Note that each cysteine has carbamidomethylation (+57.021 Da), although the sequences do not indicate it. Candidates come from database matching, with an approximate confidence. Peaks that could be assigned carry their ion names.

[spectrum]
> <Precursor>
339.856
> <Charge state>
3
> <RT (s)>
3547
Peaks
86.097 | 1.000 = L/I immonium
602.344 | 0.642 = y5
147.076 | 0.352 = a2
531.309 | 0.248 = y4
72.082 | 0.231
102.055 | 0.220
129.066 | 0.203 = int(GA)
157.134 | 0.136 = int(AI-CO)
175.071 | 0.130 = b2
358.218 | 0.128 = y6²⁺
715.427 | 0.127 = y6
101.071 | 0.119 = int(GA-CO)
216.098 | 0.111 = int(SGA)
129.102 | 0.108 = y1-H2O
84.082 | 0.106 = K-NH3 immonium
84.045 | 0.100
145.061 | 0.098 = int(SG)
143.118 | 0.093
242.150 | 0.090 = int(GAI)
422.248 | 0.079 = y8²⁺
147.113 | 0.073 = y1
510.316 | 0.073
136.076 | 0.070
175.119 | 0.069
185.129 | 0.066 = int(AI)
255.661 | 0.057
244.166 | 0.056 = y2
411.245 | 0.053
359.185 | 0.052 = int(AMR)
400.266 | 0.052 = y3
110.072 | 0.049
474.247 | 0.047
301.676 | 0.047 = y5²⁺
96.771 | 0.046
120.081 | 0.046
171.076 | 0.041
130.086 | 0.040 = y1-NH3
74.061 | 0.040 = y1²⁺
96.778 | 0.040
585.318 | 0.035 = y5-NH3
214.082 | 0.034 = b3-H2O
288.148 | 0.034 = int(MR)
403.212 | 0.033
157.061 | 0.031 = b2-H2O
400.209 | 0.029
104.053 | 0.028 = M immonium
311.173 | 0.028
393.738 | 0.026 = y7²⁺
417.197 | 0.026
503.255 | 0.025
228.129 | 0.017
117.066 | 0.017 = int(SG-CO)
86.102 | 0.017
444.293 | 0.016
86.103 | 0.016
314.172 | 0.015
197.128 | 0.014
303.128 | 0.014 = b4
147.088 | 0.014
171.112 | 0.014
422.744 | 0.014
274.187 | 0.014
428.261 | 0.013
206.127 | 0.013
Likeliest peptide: SSGAIAMRPK (99%)
Mods: none
Chemical formula: C42H76N14O13S
Matched intensity: 74%
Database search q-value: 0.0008
Peptide ends: one end was not made by the enzyme
Residues whose order the peaks leave open: none

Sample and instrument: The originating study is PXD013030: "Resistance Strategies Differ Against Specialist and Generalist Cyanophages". Experimental condition: organism: Synechococcus; treatment: cyanophage infection. Digestion protease: trypsin. Recorded with HCD fragmentation (instrument: Q Exactive).